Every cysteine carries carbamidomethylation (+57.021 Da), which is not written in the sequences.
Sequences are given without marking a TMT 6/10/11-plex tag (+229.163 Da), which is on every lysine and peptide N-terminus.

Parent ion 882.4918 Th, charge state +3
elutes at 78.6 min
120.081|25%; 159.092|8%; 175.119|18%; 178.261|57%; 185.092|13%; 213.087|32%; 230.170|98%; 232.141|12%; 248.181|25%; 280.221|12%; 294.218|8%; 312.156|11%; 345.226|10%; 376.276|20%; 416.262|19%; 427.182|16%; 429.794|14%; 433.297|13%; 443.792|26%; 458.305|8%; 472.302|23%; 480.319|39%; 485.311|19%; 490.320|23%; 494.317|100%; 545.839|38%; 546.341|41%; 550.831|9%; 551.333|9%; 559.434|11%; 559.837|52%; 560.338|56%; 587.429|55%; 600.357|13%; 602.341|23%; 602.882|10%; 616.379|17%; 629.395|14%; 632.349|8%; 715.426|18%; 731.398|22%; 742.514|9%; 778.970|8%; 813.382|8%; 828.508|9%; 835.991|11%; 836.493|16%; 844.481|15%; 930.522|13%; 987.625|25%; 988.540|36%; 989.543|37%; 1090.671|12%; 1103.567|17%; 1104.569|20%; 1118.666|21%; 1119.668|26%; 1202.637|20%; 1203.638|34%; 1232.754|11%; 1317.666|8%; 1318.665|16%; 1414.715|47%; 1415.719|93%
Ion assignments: 175.119 -> y1 +R; 232.141 -> y2 +G; 345.226 -> y3 +I; 416.262 -> y4 +A; 602.341 -> y5 +W; 715.426 -> y6 +L; 828.508 -> y7 +L; 988.540 -> y8 +C; 1103.567 -> y9 +D; 1202.637 -> y10 +V; 1317.666 -> y11 +D; 1414.715 -> y12 +P; 587.429 -> b1 +K; 294.218 -> b1^2; 443.792 -> b4^2 +PTT; 987.625 -> b5 +T; 494.317 -> b5^2; 1118.666 -> b6 +M; 559.837 -> b6^2; 616.379 -> b7^2 +I; 485.311 -> b5-18^2; 550.831 -> b6-18^2; 559.434 -> a1; 1090.671 -> a6; 312.156 -> internal PDV; 427.182 -> internal PDVD; 159.092 -> immonium W; 230.170 -> cleaved tag; 551.333 -> b6-18^2 isotope; 560.338 -> b6^2 isotope; 989.543 -> y8 isotope; 1104.569 -> y9 isotope; 1119.668 -> b6 isotope
Peptide: KPTTTMIPDVDCLLWAIGR, high, 99%
Modified residues: only the fixed ones
Formula: C113[13C]8H199N27[15N]2O32S2
Precursor error: +1.9 ppm
Intensity explained: 56%
Cleavages seen: 16 of 18
Species: Cricetulus griseus
Precursor neutral mass: 2644.454 Da
Residues whose order the peaks leave open: P2-T4

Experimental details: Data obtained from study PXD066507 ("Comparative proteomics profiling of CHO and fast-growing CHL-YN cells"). Taxon: Cricetulus griseus. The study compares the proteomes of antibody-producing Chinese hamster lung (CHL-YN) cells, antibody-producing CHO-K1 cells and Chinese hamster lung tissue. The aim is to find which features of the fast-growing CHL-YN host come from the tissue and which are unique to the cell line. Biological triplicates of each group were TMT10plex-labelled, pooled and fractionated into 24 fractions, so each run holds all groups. Sample conditions: tmt channels: CHO-K1-IgG cells, CHL-YN-IgG cells, lung tissue (triplicates); fraction: 24. Digestion: trypsin. MS/MS on Orbitrap Fusion Lumos, fragmentation by HCD.